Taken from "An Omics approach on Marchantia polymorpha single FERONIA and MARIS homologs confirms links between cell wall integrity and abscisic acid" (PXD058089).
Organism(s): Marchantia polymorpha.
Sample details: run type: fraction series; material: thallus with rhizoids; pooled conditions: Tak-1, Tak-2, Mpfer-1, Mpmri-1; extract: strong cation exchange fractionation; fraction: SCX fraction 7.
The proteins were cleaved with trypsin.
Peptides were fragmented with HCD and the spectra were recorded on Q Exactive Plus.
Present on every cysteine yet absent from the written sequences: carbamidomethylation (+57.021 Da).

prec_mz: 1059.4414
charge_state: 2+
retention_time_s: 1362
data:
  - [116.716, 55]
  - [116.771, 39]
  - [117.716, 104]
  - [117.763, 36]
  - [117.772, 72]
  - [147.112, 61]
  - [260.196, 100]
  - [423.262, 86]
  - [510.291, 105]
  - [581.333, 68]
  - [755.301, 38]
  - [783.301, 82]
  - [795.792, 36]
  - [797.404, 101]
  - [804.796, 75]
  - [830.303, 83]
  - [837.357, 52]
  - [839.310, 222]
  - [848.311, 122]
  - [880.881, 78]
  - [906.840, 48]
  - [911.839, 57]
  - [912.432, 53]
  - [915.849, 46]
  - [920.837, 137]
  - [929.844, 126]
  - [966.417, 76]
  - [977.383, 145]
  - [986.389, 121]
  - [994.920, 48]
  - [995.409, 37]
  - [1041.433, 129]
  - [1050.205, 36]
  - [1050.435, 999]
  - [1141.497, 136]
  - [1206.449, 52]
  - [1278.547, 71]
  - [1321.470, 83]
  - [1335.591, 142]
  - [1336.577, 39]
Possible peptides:
1. EGGNSGSGHGHGGDDSEASYLK: almost certain
Mods: none; Chemical formula: C84H124N28O37; Bond coverage: 14 of 21; Protein match: SS18 N-terminal domain-containing protein (AXG93_4118s1100, A0A176W0V8); Residues: 207-228; Measured neutral mass: 2116.868 Da
Peak identities: y1 (147.112); y2 (260.196); y3 (423.262); y4 (510.291); y5 (581.333); y7 (797.404); y8 (912.432); y11 (1141.497); y12 (1278.547); y13 (1335.591); y17²⁺ (837.357); y18²⁺ (880.881); y20²⁺ (966.417); y21²⁺ (994.920); b9 (783.301); b11 (977.383); b14 (1206.449); b15 (1321.470); b18²⁺ (804.796); b19²⁺ (848.311); b20²⁺ (929.844); b21²⁺ (986.389); b18-H2O²⁺ (795.792); b19-H2O²⁺ (839.310); b20-H2O²⁺ (920.837); a9 (755.301); parent-H2O²⁺ (1050.435)